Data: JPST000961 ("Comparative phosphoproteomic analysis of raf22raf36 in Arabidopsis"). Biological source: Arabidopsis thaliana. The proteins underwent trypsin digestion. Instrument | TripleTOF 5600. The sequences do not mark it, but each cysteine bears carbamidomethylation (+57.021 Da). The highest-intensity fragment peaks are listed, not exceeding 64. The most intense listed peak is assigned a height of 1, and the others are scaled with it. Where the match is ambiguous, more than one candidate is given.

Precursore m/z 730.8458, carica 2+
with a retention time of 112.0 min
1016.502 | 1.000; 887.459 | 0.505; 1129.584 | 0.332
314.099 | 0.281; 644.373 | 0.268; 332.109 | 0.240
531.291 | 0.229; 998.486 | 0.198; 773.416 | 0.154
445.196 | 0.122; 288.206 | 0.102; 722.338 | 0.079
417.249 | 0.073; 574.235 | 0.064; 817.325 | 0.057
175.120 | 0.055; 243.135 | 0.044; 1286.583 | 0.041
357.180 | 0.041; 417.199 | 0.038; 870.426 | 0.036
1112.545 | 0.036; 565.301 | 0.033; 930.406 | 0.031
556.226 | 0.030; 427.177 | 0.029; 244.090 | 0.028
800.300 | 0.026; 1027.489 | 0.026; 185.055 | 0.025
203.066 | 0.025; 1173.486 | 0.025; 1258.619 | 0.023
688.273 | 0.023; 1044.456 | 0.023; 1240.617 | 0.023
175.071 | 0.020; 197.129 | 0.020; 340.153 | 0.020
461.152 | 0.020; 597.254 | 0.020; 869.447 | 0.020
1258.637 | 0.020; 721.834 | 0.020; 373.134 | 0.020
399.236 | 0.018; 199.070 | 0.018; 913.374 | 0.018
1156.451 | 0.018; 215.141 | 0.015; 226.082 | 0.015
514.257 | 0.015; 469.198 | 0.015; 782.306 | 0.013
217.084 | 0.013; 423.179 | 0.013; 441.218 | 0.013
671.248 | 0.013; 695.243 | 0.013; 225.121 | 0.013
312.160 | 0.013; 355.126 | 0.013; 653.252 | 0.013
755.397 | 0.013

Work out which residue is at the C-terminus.
The residue is arginine (R).

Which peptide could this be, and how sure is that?
DSEIENELNELR - confident

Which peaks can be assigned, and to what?
175.120 is y1; 288.206 is y2; 417.249 is y3; 531.291 is y4; 644.373 is y5; 773.416 is y6; 887.459 is y7; 1016.502 is y8; 1129.584 is y9; 565.301 is y9^2+; 1258.619 is y10; 203.066 is b2; 332.109 is b3; 445.196 is b4; 574.235 is b5; 688.273 is b6; 817.325 is b7; 930.406 is b8; 1044.456 is b9; 1173.486 is b10; 1286.583 is b11; 399.236 is y3-H2O; 514.257 is y4-NH3; 755.397 is y6-H2O; 869.447 is y7-H2O; 870.426 is y7-NH3; 998.486 is y8-H2O; 1112.545 is y9-NH3; 1240.617 is y10-H2O; 185.055 is b2-H2O; 314.099 is b3-H2O; 427.177 is b4-H2O; 556.226 is b5-H2O; 671.248 is b6-NH3; 800.300 is b7-NH3; 913.374 is b8-NH3; 1156.451 is b10-NH3; 175.071 is a2; 417.199 is a4; 721.834 is prec-H2O^2+; 722.338 is prec-NH3^2+; 199.070 is int. SE-H2O; 215.141 is int. EI-CO; 217.084 is int. SE; 243.135 is int. EI; 355.126 is int. ENE-H2O; 357.180 is int. IEN; 373.134 is int. ENE

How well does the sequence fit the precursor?
Against the calculated m/z of 730.8468, the error is -1.4 ppm.